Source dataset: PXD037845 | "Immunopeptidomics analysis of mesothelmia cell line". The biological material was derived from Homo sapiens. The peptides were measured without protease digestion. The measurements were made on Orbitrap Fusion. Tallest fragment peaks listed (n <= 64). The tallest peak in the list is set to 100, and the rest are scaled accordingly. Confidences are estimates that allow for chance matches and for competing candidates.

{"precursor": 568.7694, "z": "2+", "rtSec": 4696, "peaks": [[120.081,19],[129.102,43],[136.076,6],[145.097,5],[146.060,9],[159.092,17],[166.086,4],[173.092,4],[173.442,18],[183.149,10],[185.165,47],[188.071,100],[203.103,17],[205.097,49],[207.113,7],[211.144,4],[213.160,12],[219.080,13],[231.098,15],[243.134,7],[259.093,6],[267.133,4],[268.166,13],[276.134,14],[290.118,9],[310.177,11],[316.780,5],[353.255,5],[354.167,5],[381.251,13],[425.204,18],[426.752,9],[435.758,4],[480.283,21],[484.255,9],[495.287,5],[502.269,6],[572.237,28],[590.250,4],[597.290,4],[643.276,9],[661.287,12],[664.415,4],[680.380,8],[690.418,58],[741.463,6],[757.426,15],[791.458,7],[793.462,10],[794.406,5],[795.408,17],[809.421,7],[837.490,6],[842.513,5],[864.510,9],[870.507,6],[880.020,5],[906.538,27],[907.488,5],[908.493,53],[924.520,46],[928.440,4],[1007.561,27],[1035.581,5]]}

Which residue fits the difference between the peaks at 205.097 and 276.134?
The match is alanine (A): gap 71.037, residue mass 71.037.

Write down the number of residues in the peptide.
Number of residues: 10.

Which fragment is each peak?
159.092 Imm-W | 205.097 y1 | 231.098 a2 | 259.093 b2 | 276.134 y2 | 354.167 b3-H2O | 425.204 b4-H2O | 572.237 b5-H2O | 590.250 b5 | 597.290 b6-CH4SO | 643.276 b6-H2O | 661.287 b6

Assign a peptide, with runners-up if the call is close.
1. EEIAM[Oxidation]AVTAW (0.99)
Likely also present: LVSFPIGIYK/2 at m/z 568.84, with 213.160 b2 | 310.177 y2 | 480.283 y4 | 690.418 y6 | 837.490 y7 | 924.520 y8